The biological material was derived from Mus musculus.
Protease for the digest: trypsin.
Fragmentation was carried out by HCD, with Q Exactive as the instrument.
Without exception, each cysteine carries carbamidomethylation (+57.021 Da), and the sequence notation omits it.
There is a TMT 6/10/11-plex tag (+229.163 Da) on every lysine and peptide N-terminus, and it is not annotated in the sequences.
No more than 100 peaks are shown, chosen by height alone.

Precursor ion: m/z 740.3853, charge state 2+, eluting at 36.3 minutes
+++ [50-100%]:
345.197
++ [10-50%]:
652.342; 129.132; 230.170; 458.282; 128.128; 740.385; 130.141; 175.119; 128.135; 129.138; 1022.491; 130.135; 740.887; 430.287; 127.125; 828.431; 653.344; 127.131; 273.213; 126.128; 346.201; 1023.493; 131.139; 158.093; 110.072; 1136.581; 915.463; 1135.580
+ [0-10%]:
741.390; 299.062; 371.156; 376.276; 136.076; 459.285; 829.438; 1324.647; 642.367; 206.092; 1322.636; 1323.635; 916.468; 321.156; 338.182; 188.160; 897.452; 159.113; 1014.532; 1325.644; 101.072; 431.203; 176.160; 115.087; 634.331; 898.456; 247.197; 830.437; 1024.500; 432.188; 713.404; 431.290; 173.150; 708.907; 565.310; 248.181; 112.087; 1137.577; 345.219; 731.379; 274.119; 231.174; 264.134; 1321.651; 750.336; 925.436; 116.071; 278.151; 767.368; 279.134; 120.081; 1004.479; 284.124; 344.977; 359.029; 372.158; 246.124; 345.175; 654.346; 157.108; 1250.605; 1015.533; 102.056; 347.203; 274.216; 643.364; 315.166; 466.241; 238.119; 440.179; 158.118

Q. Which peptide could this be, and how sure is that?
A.
1. DLPSADSVQYR | almost certain

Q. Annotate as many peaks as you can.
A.
- b(1), 345.197
- y(5), 652.342
- reporter ion, 129.132
- whole tag, 230.170
- b(2), 458.282
- reporter ion, 128.128
- p²⁺, 740.385
- reporter ion, 130.141
- y(1), 175.119
- reporter ion, 128.135
- reporter ion, 129.138
- y(9), 1022.491
- reporter ion, 130.135
- p²⁺ M+1, 740.887
- a(2), 430.287
- reporter ion, 127.125
- b(6), 828.431
- y(5) M+1, 653.344
- reporter ion, 127.131
- reporter ion, 126.128
- b(1) M+1, 346.201
- y(9) M+1, 1023.493
- reporter ion, 131.139
- y(1)-NH3, 158.093
- y(10) M+1, 1136.581
- b(7), 915.463
- y(10), 1135.580
- p²⁺ M+2, 741.390
- int(PSAD), 371.156
- imm(Y), 136.076
- b(2) M+1, 459.285
- b(6) M+1, 829.438
- b(4), 642.367
- b(7) M+1, 916.468
- y(2)-NH3, 321.156
- y(2), 338.182
- b(7)-H2O, 897.452
- b(8), 1014.532
- imm(Q), 101.072
- y(5)-H2O, 634.331
- b(7)-H2O M+1, 898.456
- b(6) M+2, 830.437
- y(9) M+2, 1024.500
- b(5), 713.404
- a(2) M+1, 431.290
- y(4), 565.310
- imm(R-NH3), 112.087
- y(10) M+2, 1137.577
- p-H2O²⁺, 731.379
- whole tag M+1, 231.174
- y(6)-NH3, 750.336
- y(8), 925.436
- y(6), 767.368
- y(9)-H2O, 1004.479
- int(PSAD) M+1, 372.158
- y(5) M+2, 654.346
- y(1)-H2O, 157.108
- b(8) M+1, 1015.533
- b(1) M+2, 347.203
- int(SVQ), 315.166
- y(3), 466.241

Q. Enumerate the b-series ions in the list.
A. b1, b2, b4, b5, b6, b7 and b8.

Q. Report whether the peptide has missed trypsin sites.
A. The peptide contains none.